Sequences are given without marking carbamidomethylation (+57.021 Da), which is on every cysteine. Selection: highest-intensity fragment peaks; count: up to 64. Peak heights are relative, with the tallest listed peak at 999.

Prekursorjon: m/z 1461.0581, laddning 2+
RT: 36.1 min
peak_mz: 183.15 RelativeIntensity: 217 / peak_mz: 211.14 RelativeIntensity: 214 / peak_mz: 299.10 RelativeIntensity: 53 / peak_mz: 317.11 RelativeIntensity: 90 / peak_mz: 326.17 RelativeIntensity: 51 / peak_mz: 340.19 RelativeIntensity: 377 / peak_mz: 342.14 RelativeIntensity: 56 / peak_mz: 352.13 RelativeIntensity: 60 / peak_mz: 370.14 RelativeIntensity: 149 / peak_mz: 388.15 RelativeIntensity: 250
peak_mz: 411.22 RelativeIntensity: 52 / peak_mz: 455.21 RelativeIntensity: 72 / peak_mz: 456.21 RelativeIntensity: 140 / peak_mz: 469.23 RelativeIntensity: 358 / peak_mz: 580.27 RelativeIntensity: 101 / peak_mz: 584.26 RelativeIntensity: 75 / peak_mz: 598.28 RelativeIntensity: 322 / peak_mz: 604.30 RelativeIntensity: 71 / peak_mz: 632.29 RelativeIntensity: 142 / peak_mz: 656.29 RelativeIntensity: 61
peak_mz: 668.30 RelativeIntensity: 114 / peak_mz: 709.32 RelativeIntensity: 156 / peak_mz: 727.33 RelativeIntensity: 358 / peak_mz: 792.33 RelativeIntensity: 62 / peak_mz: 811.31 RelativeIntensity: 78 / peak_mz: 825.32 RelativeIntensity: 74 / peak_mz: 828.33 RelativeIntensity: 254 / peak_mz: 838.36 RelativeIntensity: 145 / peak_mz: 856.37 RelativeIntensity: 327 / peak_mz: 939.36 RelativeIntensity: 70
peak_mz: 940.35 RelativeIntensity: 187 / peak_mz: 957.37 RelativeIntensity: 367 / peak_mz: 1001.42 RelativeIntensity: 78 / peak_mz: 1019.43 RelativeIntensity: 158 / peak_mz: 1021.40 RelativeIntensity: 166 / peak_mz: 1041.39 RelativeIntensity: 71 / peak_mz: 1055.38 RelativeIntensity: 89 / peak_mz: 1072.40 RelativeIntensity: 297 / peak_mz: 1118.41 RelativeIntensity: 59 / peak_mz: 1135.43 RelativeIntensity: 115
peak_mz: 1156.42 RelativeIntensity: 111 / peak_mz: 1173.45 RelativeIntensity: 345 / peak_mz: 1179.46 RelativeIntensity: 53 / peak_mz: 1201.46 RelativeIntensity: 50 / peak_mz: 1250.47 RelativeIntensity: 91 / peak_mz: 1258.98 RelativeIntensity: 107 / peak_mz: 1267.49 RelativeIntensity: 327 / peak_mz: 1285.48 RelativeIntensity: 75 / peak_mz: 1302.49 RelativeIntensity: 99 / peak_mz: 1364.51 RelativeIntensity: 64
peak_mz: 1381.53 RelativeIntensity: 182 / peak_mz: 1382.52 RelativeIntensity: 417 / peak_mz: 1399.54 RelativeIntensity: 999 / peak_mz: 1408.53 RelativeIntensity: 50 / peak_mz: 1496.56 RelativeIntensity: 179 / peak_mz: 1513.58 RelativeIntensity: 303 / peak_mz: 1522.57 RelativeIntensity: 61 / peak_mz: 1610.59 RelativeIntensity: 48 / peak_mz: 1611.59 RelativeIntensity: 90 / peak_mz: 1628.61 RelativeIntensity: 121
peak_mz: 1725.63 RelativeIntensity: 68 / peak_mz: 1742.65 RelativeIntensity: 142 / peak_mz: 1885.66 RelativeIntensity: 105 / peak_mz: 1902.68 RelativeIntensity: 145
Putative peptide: AGGSDPLEEYCNDNPETDECRTYDN [99%]
PTMs: only the fixed ones
Monoisotopic mass: 2920.1036 Da
Share of listed intensity explained: 87%
Source protein: Calvin cycle protein CP12-1, chloroplastic (CP12-1, O22914)
Observed mass: 2920.102 Da
Residues whose order the peaks leave open: A1-D5, P6-L7, R21-N25
Labelled peaks:
int(PL-CO) 183.15
int(PL) 211.14
int(GGSD) 317.11
int(DPL) 326.17
int(PLE) 340.19
b5-H2O 370.14
b5 388.15
int(DPLE) 455.21
int(PLEE) 469.23
b7-H2O 580.27
b7 598.28
int(PLEEY) 632.29
y5 668.30
b8-H2O 709.32
b8 727.33
int(PLEEYC) 792.33
y6-NH3 811.31
y6 828.33
b9-H2O 838.36
b9 856.37
y7-H2O 939.36
y7-NH3 940.35
y7 957.37
b10-H2O 1001.42
b10 1019.43
y8-NH3 1055.38
y8 1072.40
y9-NH3 1156.42
y9 1173.45
b11 1179.46
y20-NH3 2+ 1258.98
y20 2+ 1267.49
y10 1302.49
y11-H2O 1381.53
y11-NH3 1382.52
y11 1399.54
b13 1408.53
y12-NH3 1496.56
y12 1513.58
b14 1522.57
y13-H2O 1610.59
y13-NH3 1611.59
y13 1628.61
y14-NH3 1725.63
y14 1742.65
y15-NH3 1885.66
y15 1902.68

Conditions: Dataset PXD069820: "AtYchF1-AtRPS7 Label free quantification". This sample is of Arabidopsis thaliana origin. Recorded for this sample: material: whole seedlings; time: 11 days old. The proteins underwent trypsin digestion. Instrument: Orbitrap Fusion Lumos; fragmentation: HCD.